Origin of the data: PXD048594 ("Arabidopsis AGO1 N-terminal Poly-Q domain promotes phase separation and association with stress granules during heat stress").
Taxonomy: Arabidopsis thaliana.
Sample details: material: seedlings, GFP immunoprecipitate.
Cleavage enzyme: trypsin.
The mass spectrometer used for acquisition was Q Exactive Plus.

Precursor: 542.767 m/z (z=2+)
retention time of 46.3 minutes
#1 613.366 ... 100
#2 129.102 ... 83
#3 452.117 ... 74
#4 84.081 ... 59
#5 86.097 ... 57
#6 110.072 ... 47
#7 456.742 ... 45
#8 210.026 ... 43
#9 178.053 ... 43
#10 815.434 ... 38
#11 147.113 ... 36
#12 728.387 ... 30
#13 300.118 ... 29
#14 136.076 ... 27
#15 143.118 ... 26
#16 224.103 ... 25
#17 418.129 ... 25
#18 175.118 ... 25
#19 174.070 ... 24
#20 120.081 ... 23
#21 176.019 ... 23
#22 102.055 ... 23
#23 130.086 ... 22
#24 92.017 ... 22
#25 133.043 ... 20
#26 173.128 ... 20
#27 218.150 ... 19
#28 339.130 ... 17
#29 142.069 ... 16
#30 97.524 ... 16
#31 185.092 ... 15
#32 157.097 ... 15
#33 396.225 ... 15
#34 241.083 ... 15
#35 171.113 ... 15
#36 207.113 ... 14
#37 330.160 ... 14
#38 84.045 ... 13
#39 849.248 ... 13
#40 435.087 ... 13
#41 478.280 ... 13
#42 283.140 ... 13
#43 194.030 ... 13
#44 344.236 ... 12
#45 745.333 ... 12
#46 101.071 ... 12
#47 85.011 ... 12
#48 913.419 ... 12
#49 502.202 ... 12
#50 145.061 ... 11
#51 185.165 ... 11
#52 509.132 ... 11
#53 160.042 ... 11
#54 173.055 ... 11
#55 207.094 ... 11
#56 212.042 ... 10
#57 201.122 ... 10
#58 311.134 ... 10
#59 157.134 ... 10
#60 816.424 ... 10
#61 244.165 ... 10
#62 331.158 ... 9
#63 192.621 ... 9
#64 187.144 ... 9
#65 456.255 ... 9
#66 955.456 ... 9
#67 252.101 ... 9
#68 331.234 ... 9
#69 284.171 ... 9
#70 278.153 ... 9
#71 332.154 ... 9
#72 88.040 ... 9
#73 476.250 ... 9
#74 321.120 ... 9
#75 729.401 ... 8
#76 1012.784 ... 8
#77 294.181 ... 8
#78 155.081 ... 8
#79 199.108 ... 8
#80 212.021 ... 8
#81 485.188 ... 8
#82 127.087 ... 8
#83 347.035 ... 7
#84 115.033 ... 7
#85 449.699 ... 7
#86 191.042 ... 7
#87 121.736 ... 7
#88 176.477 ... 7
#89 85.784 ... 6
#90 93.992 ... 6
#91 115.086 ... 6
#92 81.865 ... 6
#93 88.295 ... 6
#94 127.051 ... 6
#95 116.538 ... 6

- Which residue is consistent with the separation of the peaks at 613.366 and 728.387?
  Between the peaks lies a gap of 115.021, matching aspartate (D), for which the residue mass is 115.027.

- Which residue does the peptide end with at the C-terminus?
  Lysine, symbol K.

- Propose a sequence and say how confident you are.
  DGPSDPNALAK
Est. probability: 99%

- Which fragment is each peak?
  y_6 = 613.366, y_1-18 = 129.102, K-17 immonium = 84.081, L/I immonium = 86.097, y_9^2 = 456.742, y_1 = 147.113, y_7 = 728.387, PSD internal = 300.118, y_1-17 = 130.086, y_2 = 218.150, b_4-18 = 339.130, PNAL internal = 396.225, PNA internal = 283.140, a_2 = 145.061, b_2 = 173.055, y_2-17 = 201.122, y_3 = 331.234, a_1 = 88.040, y_10-18^2 = 476.250

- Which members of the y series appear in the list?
  y1, y2, y3, y6, y7 and y9.

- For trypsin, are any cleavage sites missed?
  Zero missed sites.

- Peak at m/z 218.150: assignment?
  Ion y_2 is the peak at m/z 218.150: the last 2 residues (AK), charge 1+.

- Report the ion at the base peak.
  Assignment for m/z 613.366: y_6, i.e. the last 6 residues (PNALAK), charge 1+.